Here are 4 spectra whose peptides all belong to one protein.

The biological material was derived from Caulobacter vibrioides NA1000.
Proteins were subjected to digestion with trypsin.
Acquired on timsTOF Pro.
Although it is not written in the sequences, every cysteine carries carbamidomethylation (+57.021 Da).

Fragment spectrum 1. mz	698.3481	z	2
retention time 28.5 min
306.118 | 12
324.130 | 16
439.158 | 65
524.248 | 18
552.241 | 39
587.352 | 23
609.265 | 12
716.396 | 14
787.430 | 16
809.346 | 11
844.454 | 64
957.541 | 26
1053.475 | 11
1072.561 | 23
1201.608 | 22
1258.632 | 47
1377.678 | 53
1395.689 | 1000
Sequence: HGEDIGAEAVLER 99%
Fragment assignments:
306.118 | 12 (b3-H2O+)
324.130 | 16 (b3+)
439.158 | 65 (b4+)
524.248 | 18 (a5+)
552.241 | 39 (b5+)
587.352 | 23 (y5+)
609.265 | 12 (b6+)
716.396 | 14 (y6+)
787.430 | 16 (y7+)
809.346 | 11 (b8+)
844.454 | 64 (y8+)
957.541 | 26 (y9+)
1053.475 | 11 (unknown)
1072.561 | 23 (y10+)
1201.608 | 22 (y11+)
1258.632 | 47 (y12+)
1377.678 | 53 (unknown)
1395.689 | 1000 (p+)

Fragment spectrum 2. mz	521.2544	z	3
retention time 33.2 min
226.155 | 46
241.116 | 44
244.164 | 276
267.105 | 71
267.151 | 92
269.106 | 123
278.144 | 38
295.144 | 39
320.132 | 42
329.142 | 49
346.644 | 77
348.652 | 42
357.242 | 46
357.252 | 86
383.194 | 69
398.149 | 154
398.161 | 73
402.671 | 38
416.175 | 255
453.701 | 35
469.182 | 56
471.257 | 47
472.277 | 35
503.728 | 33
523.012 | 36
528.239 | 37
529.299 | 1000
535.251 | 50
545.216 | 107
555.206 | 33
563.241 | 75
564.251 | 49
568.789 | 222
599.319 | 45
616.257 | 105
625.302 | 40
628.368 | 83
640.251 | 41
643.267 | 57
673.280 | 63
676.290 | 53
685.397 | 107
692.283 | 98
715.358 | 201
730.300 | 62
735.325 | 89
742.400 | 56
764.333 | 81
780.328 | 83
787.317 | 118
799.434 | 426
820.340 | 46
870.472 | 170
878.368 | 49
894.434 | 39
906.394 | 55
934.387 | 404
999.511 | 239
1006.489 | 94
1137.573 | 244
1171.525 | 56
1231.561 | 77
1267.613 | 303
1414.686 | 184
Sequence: FFMHEAGGGVGDLPK 99%
Fragment assignments:
226.155 | 46 (y2-H2O+)
241.116 | 44 (unknown)
244.164 | 276 (y2+)
267.105 | 71 (unknown)
267.151 | 92 (a2+)
269.106 | 123 (int. MH)
278.144 | 38 (unknown)
295.144 | 39 (b2+)
320.132 | 42 (unknown)
329.142 | 49 (unknown)
346.644 | 77 (b5++)
348.652 | 42 (unknown)
357.242 | 46 (unknown)
357.252 | 86 (y3+)
383.194 | 69 (int. GDLP)
398.149 | 154 (int. MHE)
398.161 | 73 (unknown)
402.671 | 38 (unknown)
416.175 | 255 (int. FMH)
453.701 | 35 (unknown)
469.182 | 56 (unknown)
471.257 | 47 (unknown)
472.277 | 35 (y4+)
503.728 | 33 (unknown)
523.012 | 36 (unknown)
528.239 | 37 (unknown)
529.299 | 1000 (y5+)
535.251 | 50 (a4+)
545.216 | 107 (int. FMHE)
555.206 | 33 (unknown)
563.241 | 75 (b4+)
564.251 | 49 (unknown)
568.789 | 222 (y12++)
599.319 | 45 (unknown)
616.257 | 105 (unknown)
625.302 | 40 (y13-H2O++)
628.368 | 83 (y6+)
640.251 | 41 (unknown)
643.267 | 57 (unknown)
673.280 | 63 (unknown)
676.290 | 53 (unknown)
685.397 | 107 (y7+)
692.283 | 98 (b5+)
715.358 | 201 (unknown)
730.300 | 62 (unknown)
735.325 | 89 (unknown)
742.400 | 56 (y8+)
764.333 | 81 (unknown)
780.328 | 83 (unknown)
787.317 | 118 (unknown)
799.434 | 426 (y9+)
820.340 | 46 (b7+)
870.472 | 170 (y10+)
878.368 | 49 (unknown)
894.434 | 39 (unknown)
906.394 | 55 (a9+)
934.387 | 404 (b9+)
999.511 | 239 (y11+)
1006.489 | 94 (unknown)
1137.573 | 244 (unknown)
1171.525 | 56 (unknown)
1231.561 | 77 (unknown)
1267.613 | 303 (y13+)
1414.686 | 184 (y14+)

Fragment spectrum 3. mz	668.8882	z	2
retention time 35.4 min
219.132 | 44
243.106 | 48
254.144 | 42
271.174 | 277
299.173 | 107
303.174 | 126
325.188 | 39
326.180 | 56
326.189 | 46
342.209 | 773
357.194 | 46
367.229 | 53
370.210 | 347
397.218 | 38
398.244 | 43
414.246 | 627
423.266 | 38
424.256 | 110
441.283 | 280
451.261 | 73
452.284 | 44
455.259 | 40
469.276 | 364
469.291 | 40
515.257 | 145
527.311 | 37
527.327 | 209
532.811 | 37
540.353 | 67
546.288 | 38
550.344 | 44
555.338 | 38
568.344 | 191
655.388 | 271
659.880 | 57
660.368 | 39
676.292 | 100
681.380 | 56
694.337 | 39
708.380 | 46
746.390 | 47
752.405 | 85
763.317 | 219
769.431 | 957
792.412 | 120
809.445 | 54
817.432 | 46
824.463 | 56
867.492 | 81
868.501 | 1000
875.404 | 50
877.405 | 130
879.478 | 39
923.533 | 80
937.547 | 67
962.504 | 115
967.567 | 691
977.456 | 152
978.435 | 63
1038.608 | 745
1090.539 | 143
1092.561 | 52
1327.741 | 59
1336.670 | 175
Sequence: GAGLAVVNQIAPAR 99%
Fragment assignments:
219.132 | 44 (unknown)
243.106 | 48 (unknown)
254.144 | 42 (unknown)
271.174 | 277 (unknown)
299.173 | 107 (b4+)
303.174 | 126 (unknown)
325.188 | 39 (unknown)
326.180 | 56 (y3-NH3+)
326.189 | 46 (unknown)
342.209 | 773 (unknown)
357.194 | 46 (unknown)
367.229 | 53 (unknown)
370.210 | 347 (b5+)
397.218 | 38 (y4-NH3+)
398.244 | 43 (unknown)
414.246 | 627 (y4+)
423.266 | 38 (unknown)
424.256 | 110 (unknown)
441.283 | 280 (a6+)
451.261 | 73 (b6-H2O+)
452.284 | 44 (unknown)
455.259 | 40 (int. VNQI)
469.276 | 364 (b6+)
469.291 | 40 (unknown)
515.257 | 145 (unknown)
527.311 | 37 (unknown)
527.327 | 209 (y5+)
532.811 | 37 (unknown)
540.353 | 67 (a7+)
546.288 | 38 (unknown)
550.344 | 44 (unknown)
555.338 | 38 (unknown)
568.344 | 191 (b7+)
655.388 | 271 (y6+)
659.880 | 57 (p-H2O++)
660.368 | 39 (p-NH3++)
676.292 | 100 (unknown)
681.380 | 56 (unknown)
694.337 | 39 (unknown)
708.380 | 46 (unknown)
746.390 | 47 (unknown)
752.405 | 85 (y7-NH3+)
763.317 | 219 (unknown)
769.431 | 957 (y7+)
792.412 | 120 (unknown)
809.445 | 54 (unknown)
817.432 | 46 (unknown)
824.463 | 56 (unknown)
867.492 | 81 (unknown)
868.501 | 1000 (y8+)
875.404 | 50 (unknown)
877.405 | 130 (unknown)
879.478 | 39 (unknown)
923.533 | 80 (b10+)
937.547 | 67 (unknown)
962.504 | 115 (unknown)
967.567 | 691 (y9+)
977.456 | 152 (unknown)
978.435 | 63 (unknown)
1038.608 | 745 (y10+)
1090.539 | 143 (unknown)
1092.561 | 52 (unknown)
1327.741 | 59 (unknown)
1336.670 | 175 (unknown)

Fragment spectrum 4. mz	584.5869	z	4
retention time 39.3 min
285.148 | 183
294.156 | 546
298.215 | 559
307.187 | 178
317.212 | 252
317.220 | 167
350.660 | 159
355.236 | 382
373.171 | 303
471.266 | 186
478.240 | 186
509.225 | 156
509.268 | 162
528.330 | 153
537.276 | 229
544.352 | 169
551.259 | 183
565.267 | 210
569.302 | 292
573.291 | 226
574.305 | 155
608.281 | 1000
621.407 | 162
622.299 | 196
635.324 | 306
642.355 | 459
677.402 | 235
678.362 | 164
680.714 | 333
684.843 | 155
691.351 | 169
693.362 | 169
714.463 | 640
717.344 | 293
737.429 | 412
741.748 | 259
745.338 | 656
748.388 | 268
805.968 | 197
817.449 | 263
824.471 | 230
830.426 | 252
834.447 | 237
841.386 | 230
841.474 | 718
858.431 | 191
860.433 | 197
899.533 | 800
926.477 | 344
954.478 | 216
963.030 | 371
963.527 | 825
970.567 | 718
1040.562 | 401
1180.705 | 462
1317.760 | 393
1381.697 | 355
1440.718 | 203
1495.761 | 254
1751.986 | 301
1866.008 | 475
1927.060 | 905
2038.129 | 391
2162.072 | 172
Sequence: LALIGDAAHGVHPIAGQGLNLGLK 99%
Fragment assignments:
285.148 | 183 (unknown)
294.156 | 546 (int. HGV)
298.215 | 559 (b3+)
307.187 | 178 (unknown)
317.212 | 252 (unknown)
317.220 | 167 (y3+)
350.660 | 159 (unknown)
355.236 | 382 (int. ALIG)
373.171 | 303 (unknown)
471.266 | 186 (unknown)
478.240 | 186 (unknown)
509.225 | 156 (unknown)
509.268 | 162 (unknown)
528.330 | 153 (unknown)
537.276 | 229 (unknown)
544.352 | 169 (y5+)
551.259 | 183 (unknown)
565.267 | 210 (unknown)
569.302 | 292 (b12-H2O++)
573.291 | 226 (unknown)
574.305 | 155 (unknown)
608.281 | 1000 (unknown)
621.407 | 162 (unknown)
622.299 | 196 (unknown)
635.324 | 306 (unknown)
642.355 | 459 (y20+++)
677.402 | 235 (unknown)
678.362 | 164 (unknown)
680.714 | 333 (unknown)
684.843 | 155 (unknown)
691.351 | 169 (unknown)
693.362 | 169 (unknown)
714.463 | 640 (y7+)
717.344 | 293 (unknown)
737.429 | 412 (y15++)
741.748 | 259 (unknown)
745.338 | 656 (unknown)
748.388 | 268 (unknown)
805.968 | 197 (y16++)
817.449 | 263 (unknown)
824.471 | 230 (unknown)
830.426 | 252 (unknown)
834.447 | 237 (unknown)
841.386 | 230 (unknown)
841.474 | 718 (y17++)
858.431 | 191 (unknown)
860.433 | 197 (unknown)
899.533 | 800 (y9+)
926.477 | 344 (unknown)
954.478 | 216 (unknown)
963.030 | 371 (y20++)
963.527 | 825 (y20++ isotope)
970.567 | 718 (y10+)
1040.562 | 401 (unknown)
1180.705 | 462 (y12+)
1317.760 | 393 (y13+)
1381.697 | 355 (unknown)
1440.718 | 203 (unknown)
1495.761 | 254 (unknown)
1751.986 | 301 (unknown)
1866.008 | 475 (unknown)
1927.060 | 905 (unknown)
2038.129 | 391 (y21+)
2162.072 | 172 (unknown)

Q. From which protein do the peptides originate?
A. 2-polyprenyl-6-methoxyphenol hydroxylase (CCNA_00106, A0A0H3C4H9).

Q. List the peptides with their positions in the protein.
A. LALIGDAAHGVHPIAGQGLNLGLK (300-323), HGEDIGAEAVLER (338-350), GAGLAVVNQIAPAR (385-398), FFMHEAGGGVGDLPK (400-414).

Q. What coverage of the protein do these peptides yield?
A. Coverage: 66 of 421 residues, 16%.